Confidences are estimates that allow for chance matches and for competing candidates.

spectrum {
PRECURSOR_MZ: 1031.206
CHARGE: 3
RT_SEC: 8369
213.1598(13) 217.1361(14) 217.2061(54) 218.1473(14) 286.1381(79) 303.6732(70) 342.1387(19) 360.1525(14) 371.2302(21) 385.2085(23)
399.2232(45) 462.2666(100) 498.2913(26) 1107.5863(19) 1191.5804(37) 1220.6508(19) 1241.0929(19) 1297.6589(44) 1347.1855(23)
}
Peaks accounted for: 218.1473 y2 +AK | 462.2666 y4 +PF | 1191.5804 y22²⁺ | 1241.0929 y23²⁺ +V | 1297.6589 y24²⁺ +I | 1347.1855 y25²⁺ +V | 286.1381 b3 +GLD | 399.2232 b4 +I | 498.2913 b5 +V | 371.2302 a4 | 213.1598 int(IV)
Proposed sequence: GLDIVIVTTAN[Deamidated]TDEESRELLTGLGMPFAK
Confidence: leaning
Alternatives: none
Precursor neutral mass: 3090.596 Da

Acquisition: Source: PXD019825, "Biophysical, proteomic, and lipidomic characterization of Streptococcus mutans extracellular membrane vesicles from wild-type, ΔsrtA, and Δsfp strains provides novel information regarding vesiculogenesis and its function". The sample derives from Streptococcus mutans serotype C. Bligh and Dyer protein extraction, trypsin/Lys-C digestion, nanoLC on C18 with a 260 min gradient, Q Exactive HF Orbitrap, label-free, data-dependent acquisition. The sample: material: cytoplasmic membrane; medium: Terleckyj defined medium; genotype: wild type. Proteins were digested with trypsin. The instrument was Q Exactive HF.